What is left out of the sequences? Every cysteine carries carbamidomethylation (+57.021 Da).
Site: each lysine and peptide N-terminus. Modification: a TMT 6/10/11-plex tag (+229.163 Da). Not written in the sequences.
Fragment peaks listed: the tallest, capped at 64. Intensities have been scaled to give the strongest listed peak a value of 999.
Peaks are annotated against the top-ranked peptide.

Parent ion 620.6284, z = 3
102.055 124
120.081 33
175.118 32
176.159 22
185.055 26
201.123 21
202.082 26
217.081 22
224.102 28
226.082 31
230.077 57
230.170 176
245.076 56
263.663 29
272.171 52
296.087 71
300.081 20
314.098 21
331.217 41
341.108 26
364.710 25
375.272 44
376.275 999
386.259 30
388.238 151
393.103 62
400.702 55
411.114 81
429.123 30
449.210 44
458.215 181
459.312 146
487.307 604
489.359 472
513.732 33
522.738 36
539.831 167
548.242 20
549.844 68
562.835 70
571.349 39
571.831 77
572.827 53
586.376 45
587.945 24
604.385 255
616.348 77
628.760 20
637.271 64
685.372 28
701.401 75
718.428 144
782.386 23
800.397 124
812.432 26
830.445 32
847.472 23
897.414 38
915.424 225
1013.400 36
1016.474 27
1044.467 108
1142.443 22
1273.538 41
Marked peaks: 376.275 is y1 +K | 489.359 is y2 +L | 604.385 is y3 +D | 718.428 is y4 +N | 847.472 is y5 +E | 331.217 is b1 +T | 388.238 is b2 +G | 487.307 is b3 +V | 616.348 is b4 +E | 1013.400 is b7 +S(+79.97)DD | 1142.443 is b8 +E | 586.376 is y3-H2O | 701.401 is y4-NH3 | 830.445 is y5-NH3 | 685.372 is b5-H3PO4 | 800.397 is b6-H3PO4 | 915.424 is b7-H3PO4 | 1044.467 is b8-H3PO4 | 1273.538 is b10-H3PO4 | 459.312 is a3 | 202.082 is int. ND-CO | 217.081 is int. DE-CO | 230.077 is int. ND | 245.076 is int. DE | 102.055 is imm(E) | 230.170 is intact tag
Best hit: TGVES(+79.97)DDENDLK
Probability correct: 99%
Modified residues: phosphorylation on S5
Calculated monoisotopic mass: 1858.8603 Da
Matched intensity: 70%
Bonds covered: 9 of 11
Species: Danio rerio
Neutral mass: 1858.863 Da

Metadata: The sample was taken from Danio rerio. Conditions of this sample: material: liver; extract: IMAC phosphopeptide enrichment; tmt mix: wild type and elovl6 knockout livers. The digesting enzyme was trypsin. Spectra from Q Exactive Plus, fragmentation method HCD.